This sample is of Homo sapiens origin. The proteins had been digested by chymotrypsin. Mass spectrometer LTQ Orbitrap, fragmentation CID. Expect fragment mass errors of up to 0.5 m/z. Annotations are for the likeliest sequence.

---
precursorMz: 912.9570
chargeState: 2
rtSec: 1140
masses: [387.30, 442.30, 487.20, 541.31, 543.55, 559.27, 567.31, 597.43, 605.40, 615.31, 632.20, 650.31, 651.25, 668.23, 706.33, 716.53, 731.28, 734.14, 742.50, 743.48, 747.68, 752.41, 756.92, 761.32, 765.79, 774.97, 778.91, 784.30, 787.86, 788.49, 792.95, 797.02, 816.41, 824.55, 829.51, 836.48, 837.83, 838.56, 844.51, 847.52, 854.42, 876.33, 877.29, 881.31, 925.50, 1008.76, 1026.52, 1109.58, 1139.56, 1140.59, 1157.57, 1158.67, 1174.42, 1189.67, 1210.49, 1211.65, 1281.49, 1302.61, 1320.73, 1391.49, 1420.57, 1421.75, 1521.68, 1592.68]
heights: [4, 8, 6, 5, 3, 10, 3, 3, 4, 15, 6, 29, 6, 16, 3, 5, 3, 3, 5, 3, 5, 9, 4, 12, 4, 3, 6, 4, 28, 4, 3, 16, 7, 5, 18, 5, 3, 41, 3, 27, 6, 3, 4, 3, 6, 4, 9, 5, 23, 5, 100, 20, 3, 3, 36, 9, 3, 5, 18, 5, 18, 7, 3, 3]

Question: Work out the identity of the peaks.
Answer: 615.31 is y6; 844.51 is y8; 1157.57 is y11; 1320.73 is y12; 668.23 is b6; 1109.58 is b10; 1210.49 is b11; 1420.57 is b13; 1521.68 is b14; 761.32 is b14 2+; 1592.68 is b15; 797.02 is b15 2+; 847.52 is b16 2+; 1139.56 is y11-H2O; 1302.61 is y12-H2O; 487.20 is b5-H2O; 650.31 is b6-H2O; 876.33 is b8-H2O; 752.41 is b14-H2O 2+; 787.86 is b15-H2O 2+; 838.56 is b16-H2O 2+; 651.25 is b6-H2O isotope; 1158.67 is y11 isotope; 1211.65 is b11 isotope; 1421.75 is b13 isotope

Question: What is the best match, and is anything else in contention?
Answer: TC(+57.02)TAAYPESKTPLTATL - 99%

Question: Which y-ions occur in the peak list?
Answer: y6, y8, y11 and y12.

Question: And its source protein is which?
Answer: Immunoglobulin heavy constant alpha 1 (IGHA1, P01876), residues 203 to 219.

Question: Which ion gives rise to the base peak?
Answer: m/z 1157.57 represents y11, namely the last 11 residues (PESKTPLTATL), charge 1+.

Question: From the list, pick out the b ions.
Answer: b6, b10, b11, b13, b14, b15 and b16.